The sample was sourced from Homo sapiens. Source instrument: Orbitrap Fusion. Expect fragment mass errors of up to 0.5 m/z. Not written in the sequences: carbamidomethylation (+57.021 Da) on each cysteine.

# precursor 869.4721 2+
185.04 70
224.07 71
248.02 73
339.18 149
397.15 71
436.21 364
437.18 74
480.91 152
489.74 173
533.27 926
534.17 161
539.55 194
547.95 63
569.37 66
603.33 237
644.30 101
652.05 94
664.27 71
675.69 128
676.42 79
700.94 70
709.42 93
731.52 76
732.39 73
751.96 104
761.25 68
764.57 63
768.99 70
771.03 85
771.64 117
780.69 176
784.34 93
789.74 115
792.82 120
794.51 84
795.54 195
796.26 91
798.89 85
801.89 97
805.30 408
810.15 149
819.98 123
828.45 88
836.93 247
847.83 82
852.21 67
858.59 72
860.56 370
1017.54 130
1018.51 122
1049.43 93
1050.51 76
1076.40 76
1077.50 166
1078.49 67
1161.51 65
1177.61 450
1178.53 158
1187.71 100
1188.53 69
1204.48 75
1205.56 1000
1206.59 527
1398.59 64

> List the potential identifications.
R(+10.01)GTHTTVSQVQPPPSK(+8.01)
Probability: 99%

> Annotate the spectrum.
339.18: y3 | 436.21: y4 | 437.18: y4 M+1 | 489.74: b9^2 | 533.27: y5 | 534.17: y5 M+1 | 603.33: b11^2 | 644.30: y6-NH3 | 664.27: b6 | 860.56: prec-H2O^2 | 1077.50: b10 | 1078.49: b10 M+1 | 1177.61: a11 | 1205.56: b11 | 1206.59: b11 M+1

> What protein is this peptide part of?
NCK-interacting protein with SH3 domain (NCKIPSD, Q9NZQ3), residues 249 to 264.

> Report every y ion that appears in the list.
y3, y4 and y5.